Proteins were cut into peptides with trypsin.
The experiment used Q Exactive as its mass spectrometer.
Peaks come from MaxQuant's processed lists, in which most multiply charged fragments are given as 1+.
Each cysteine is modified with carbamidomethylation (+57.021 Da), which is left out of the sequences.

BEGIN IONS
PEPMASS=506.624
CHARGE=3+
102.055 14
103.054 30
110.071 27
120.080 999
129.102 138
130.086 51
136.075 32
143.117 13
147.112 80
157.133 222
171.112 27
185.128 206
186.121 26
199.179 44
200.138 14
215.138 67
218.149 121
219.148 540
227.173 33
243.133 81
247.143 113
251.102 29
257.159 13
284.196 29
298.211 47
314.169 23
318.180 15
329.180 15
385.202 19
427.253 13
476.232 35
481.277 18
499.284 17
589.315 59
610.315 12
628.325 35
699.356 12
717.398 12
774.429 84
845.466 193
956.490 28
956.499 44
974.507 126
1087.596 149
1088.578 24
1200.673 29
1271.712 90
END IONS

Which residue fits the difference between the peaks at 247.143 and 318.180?
A gap of 71.037 fits alanine (A), residue mass 71.037.

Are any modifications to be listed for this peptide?
No reportable modification.

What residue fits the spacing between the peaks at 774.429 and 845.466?
The distance between the peaks is 71.037, which fits the residue mass of alanine (A), 71.037.

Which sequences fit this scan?
- FVALLEAGKLEEAK (confidence 99%)

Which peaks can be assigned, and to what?
120.080: F immonium
219.148: a2
157.133: int. AL-CO
185.128: int. AL
845.466: y8
1087.596: y10
129.102: y1-H2O
974.507: y9
218.149: y2
247.143: b2
1271.712: y12
774.429: y7
243.133: int. LE
147.112: y1
215.138: int. LE-CO
589.315: y5
130.086: y1-NH3
298.211: int. ALL
199.179: int. LL-CO
956.499: y9-H2O
476.232: y4
227.173: int. LL
1200.673: y11
284.196: int. VAL
171.112: int. VA
186.121: int. GK
314.169: int. LEA
318.180: b3
329.180: y3-H2O
102.055: E immonium
200.138: y2-H2O
257.159: int. AGK
427.253: int. ALLE
143.117: int. VA-CO

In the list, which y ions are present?
y1, y2, y4, y5, y7, y8, y9, y10, y11 and y12.